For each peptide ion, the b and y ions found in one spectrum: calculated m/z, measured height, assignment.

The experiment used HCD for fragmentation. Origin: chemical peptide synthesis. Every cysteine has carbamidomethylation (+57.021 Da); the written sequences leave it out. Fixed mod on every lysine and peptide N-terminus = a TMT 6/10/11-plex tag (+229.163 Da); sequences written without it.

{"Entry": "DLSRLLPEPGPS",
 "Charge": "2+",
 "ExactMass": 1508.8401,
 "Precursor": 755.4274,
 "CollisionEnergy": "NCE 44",
 "peaks": {"1165.6576": [70, "y11"], "1153.6779": [50, "b8"], "927.5825": [30, "b6"], "814.4984": [30, "b5"], "701.4144": [130, "b4"], "654.3797": [50, "b10^2"], "625.8690": [50, "b9^2"], "583.2722": [40, "y6"], "577.3425": [160, "b8^2"], "545.3132": [130, "b3"], "512.8213": [60, "b7^2"], "464.2949": [70, "b6^2"], "458.2812": [150, "b2"], "357.1768": [520, "y4"], "345.1971": [370, "b1"], "260.1241": [440, "y3"], "203.1026": [1000, "y2"]}}

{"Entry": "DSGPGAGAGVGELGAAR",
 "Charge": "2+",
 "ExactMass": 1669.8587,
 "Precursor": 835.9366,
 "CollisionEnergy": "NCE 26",
 "peaks": {"1496.7543": [220, "b16"], "1425.7172": [90, "b15"], "1354.6801": [60, "b14"], "1326.6760": [660, "y16"], "1297.6586": [140, "b13"], "1239.6440": [330, "y15"], "1184.5745": [470, "b12"], "1182.6226": [400, "y14"], "1055.5319": [70, "b11"], "1028.5483": [130, "y12"], "998.5104": [280, "b10"], "957.5112": [430, "y11"], "900.4897": [150, "y10"], "899.4420": [190, "b9"], "842.4205": [280, "b8"], "829.4526": [260, "y9"], "771.3834": [190, "b7"], "714.3620": [440, "b6"], "673.3628": [230, "y7"], "663.8417": [30, "y16^2"], "643.3249": [170, "b5"], "616.3413": [30, "y6"], "591.8149": [80, "y14^2"], "586.3034": [50, "b4"], "489.2506": [540, "b3"], "487.2987": [620, "y5"], "432.2292": [390, "b2"], "374.2146": [130, "y4"], "345.1971": [1000, "b1"], "317.1932": [40, "y3"], "246.1561": [50, "y2"], "175.1190": [450, "y1"]}}

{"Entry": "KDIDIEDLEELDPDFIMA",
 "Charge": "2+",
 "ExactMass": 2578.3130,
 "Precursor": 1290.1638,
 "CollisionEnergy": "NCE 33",
 "peaks": {"1886.9999": [40, "b12"], "1658.8889": [30, "b10"], "1529.8463": [30, "b9"], "1287.7196": [120, "b7"], "1172.6927": [50, "b6"], "1123.5776": [60, "b15^2"], "1050.0435": [260, "b14^2"], "1043.6501": [60, "b5"], "944.0036": [1000, "b12^2"], "930.5660": [130, "b4"], "886.4901": [210, "b11^2"], "829.9481": [520, "b10^2"], "815.5391": [30, "b3"], "765.4268": [290, "b9^2"], "702.4550": [80, "b2"], "693.3276": [70, "y6"], "587.4281": [30, "b1"]}}

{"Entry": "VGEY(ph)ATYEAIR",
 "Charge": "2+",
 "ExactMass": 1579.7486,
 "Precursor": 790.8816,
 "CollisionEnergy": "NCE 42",
 "peaks": {"1406.6443": [50, "b10"], "1252.5245": [70, "y10"], "1222.5231": [50, "b8"], "1093.4805": [40, "b7"], "1066.4604": [70, "y8"], "930.4171": [160, "b6"], "829.3694": [140, "b5"], "823.4308": [80, "y7"], "758.3323": [170, "b4"], "752.3937": [60, "y6"], "651.3461": [130, "y5"], "515.3027": [300, "b3"], "488.2827": [110, "y4"], "386.2601": [150, "b2"], "359.2401": [480, "y3"], "329.2386": [390, "b1"], "288.2030": [120, "y2"], "175.1190": [1000, "y1"]}}

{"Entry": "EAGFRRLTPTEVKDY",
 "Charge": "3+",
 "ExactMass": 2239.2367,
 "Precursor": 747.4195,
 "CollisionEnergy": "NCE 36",
 "peaks": {"1294.7092": [235, "y9"], "1181.6251": [176, "y8"], "1080.5775": [588, "y7"], "941.5228": [294, "y14^2"], "882.4770": [294, "y5"], "793.9462": [176, "b12^2"], "790.4409": [294, "b5"], "753.4344": [765, "y4"], "744.4120": [647, "b11^2"], "725.9088": [471, "y10^2"], "654.3660": [765, "y3"], "634.3398": [471, "b4"], "540.7924": [118, "y7^2"], "530.3167": [118, "b7^2"], "487.2714": [353, "b3"], "473.7747": [529, "b6^2"], "430.2499": [353, "b2"], "395.7241": [176, "b5^2"], "359.2128": [1000, "b1"], "182.0812": [176, "y1"]}}

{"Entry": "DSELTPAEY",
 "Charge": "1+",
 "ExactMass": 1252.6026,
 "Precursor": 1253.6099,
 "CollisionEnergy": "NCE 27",
 "peaks": {"1072.5360": [230, "b8"], "943.4934": [100, "b7"], "872.4563": [20, "b6"], "775.4035": [1000, "b5"], "674.3558": [310, "b4"], "580.2613": [20, "y5"], "561.2718": [160, "b3"], "479.2137": [50, "y4"], "432.2292": [20, "b2"], "345.1971": [40, "b1"]}}

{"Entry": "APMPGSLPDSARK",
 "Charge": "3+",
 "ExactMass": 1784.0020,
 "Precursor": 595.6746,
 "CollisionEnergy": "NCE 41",
 "peaks": {"1484.8092": [10, "y12"], "1387.7565": [60, "y11"], "1256.7161": [450, "y10"], "1159.6632": [100, "y9"], "1095.5706": [50, "b9"], "1015.6097": [40, "y7"], "902.5257": [350, "y6"], "883.4909": [80, "b7"], "805.4730": [60, "y5"], "770.4068": [300, "b6"], "742.9083": [260, "y12^2"], "694.3819": [180, "y11^2"], "690.4460": [270, "y4"], "683.3748": [130, "b5"], "628.8616": [1000, "y10^2"], "603.4139": [20, "y3"], "580.3353": [100, "y9^2"], "551.8245": [40, "y8^2"], "529.3006": [550, "b3"], "508.3085": [40, "y7^2"], "451.7665": [140, "y6^2"], "398.2601": [140, "b2"], "376.2757": [350, "y1"], "345.7266": [820, "y4^2"], "302.2106": [100, "y3^2"], "301.2073": [840, "b1"], "266.6920": [10, "y2^2"]}}

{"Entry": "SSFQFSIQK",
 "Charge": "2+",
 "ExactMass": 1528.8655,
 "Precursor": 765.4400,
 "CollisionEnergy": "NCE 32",
 "peaks": {"1213.6779": [260, "y8"], "1154.6044": [280, "b8"], "1126.6458": [220, "y7"], "1026.5458": [340, "b7"], "979.5774": [310, "y6"], "913.4617": [500, "b6"], "851.5188": [740, "y5"], "826.4297": [510, "b5"], "704.4504": [920, "y4"], "679.3613": [910, "b4"], "617.4184": [400, "y3"], "551.3027": [500, "b3"], "504.3343": [1000, "y2"], "404.2343": [590, "b2"], "376.2757": [990, "y1"], "317.2022": [570, "b1"]}}

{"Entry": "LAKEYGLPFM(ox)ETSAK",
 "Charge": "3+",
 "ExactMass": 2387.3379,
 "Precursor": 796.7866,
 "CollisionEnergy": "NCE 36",
 "peaks": {"1477.8820": [20, "b9"], "1325.6973": [10, "y10"], "1233.7607": [380, "b7"], "1155.5917": [120, "y8"], "1120.6766": [330, "b6"], "1063.6552": [80, "b5"], "1058.5389": [50, "y7"], "1023.5527": [20, "y14^2"], "1007.0420": [10, "b14^2"], "971.5234": [10, "b13^2"], "928.0074": [20, "b12^2"], "911.4705": [80, "y6"], "900.5919": [90, "b4"], "877.4836": [50, "b11^2"], "812.9623": [50, "b10^2"], "771.5493": [50, "b3"], "764.4351": [340, "y5"], "739.4446": [250, "b9^2"], "665.9104": [120, "b8^2"], "635.3926": [390, "y4"], "617.3840": [1000, "b7^2"], "578.2995": [140, "y8^2"], "560.8420": [820, "b6^2"], "534.3448": [370, "y3"], "532.3312": [180, "b5^2"], "529.7731": [10, "y7^2"], "456.2389": [10, "y6^2"], "450.7996": [180, "b4^2"], "447.3128": [220, "y2"], "414.2914": [50, "b2"], "386.2783": [50, "b3^2"], "376.2757": [250, "y1"], "343.2543": [100, "b1"]}}

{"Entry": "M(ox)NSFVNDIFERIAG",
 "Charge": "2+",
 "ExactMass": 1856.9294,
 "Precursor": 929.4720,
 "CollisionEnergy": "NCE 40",
 "peaks": {"1481.7383": [60, "y13"], "1367.6954": [80, "y12"], "1280.6633": [80, "y11"], "1133.5950": [100, "y10"], "1053.4873": [80, "b7"], "1034.5265": [130, "y9"], "824.4174": [90, "b5"], "805.4567": [1000, "y7"], "725.3490": [110, "b4"], "692.3726": [140, "y6"], "578.2806": [60, "b3"], "545.3042": [90, "y5"], "416.2616": [480, "y4"], "377.2056": [80, "b1"], "260.1605": [30, "y3"], "147.0764": [20, "y2"]}}

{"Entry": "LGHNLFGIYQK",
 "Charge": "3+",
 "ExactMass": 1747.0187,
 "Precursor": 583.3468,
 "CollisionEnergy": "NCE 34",
 "peaks": {"1081.6356": [20, "b8"], "984.5716": [100, "y6"], "968.5515": [50, "b7"], "911.5300": [20, "b6"], "837.5032": [190, "y5"], "780.4817": [50, "y4"], "764.4617": [50, "b5"], "667.3976": [390, "y3"], "651.3776": [80, "b4"], "541.3214": [40, "b8^2"], "537.3347": [130, "b3"], "504.3343": [250, "y2"], "484.7794": [430, "b7^2"], "456.2687": [90, "b6^2"], "400.2757": [20, "b2"], "382.7345": [460, "b5^2"], "376.2757": [210, "y1"], "334.2025": [40, "y3^2"], "326.1924": [1000, "b4^2"], "269.1710": [120, "b3^2"]}}

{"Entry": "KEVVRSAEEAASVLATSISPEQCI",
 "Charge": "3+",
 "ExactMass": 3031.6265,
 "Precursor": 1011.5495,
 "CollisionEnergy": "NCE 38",
 "peaks": {"1307.2286": [50, "b21^2"], "1194.1809": [110, "b19^2"], "1094.1229": [170, "b17^2"], "1050.6069": [280, "b16^2"], "1000.0831": [840, "b15^2"], "964.5645": [850, "b14^2"], "908.0225": [770, "b13^2"], "858.4882": [1000, "b12^2"], "814.9722": [370, "b11^2"], "779.4537": [200, "b10^2"], "743.9351": [260, "b9^2"], "733.3185": [150, "y6"], "716.4707": [50, "b2"], "679.4138": [120, "b8^2"], "646.2865": [540, "y5"], "587.4281": [80, "b1"], "535.8580": [50, "b5^2"], "420.1911": [130, "y3"], "292.1326": [320, "y2"], "132.1019": [40, "y1"]}}

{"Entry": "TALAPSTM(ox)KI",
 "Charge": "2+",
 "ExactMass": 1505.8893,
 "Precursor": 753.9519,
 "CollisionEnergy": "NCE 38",
 "peaks": {"1176.6859": [20, "y9"], "1105.6488": [20, "y8"], "992.5648": [60, "y7"], "921.5276": [160, "y6"], "871.5087": [50, "b7"], "824.4749": [20, "y5"], "770.4610": [50, "b6"], "737.4429": [30, "y4"], "688.4046": [40, "b9^2"], "683.4290": [30, "b5"], "636.3952": [20, "y3"], "586.3762": [980, "b4"], "515.3391": [1000, "b3"], "489.3598": [170, "y2"], "461.2675": [30, "y6^2"], "402.2550": [740, "b2"], "331.2179": [400, "b1"]}}